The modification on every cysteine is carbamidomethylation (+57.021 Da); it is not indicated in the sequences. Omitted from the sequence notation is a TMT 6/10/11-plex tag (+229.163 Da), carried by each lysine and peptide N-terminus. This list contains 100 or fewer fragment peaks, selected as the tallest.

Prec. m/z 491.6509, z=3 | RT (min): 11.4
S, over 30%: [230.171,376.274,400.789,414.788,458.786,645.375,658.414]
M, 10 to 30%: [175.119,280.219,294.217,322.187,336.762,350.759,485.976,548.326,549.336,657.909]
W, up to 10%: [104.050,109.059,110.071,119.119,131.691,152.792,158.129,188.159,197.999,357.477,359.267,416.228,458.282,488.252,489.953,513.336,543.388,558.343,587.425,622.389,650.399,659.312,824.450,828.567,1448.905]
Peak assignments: y1+ +K 376.274, y3+ +GD 548.326, y4+ +P 645.375, b1+ +K 587.425, b1++ 294.217, b2++ +L 350.759, b3+ +Q 828.567, b3++ 414.788, b6++ +PGD 549.336, precursor-NH3+++ 485.976, intact tag 230.171
Ranked matches:
#1 KLQPGDK (0.98)
Formula: C58[13C]12H120N13[15N]3O17 | Theoretical neutral mass: 1471.9331 Da | Mass error: -1.5 ppm | Explained intensity: 49% | Cleavages seen: 5 of 6 | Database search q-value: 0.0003 | From protein: DNA-directed RNA polymerase subunit beta (rpoB, A0A5P6N7W0) | Organism: Qipengyuania flava | Neutral mass: 1471.931 Da | Order taken from the database: G5-D6

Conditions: Derived from Qipengyuania flava. The sample: strain: 21-3; genome: CP032228; material: cells; genotype: wild type; medium: 2216E marine broth in artificial seawater. Peptides were generated by digestion with trypsin. Instrument = Q Exactive Plus; fragmentation = HCD.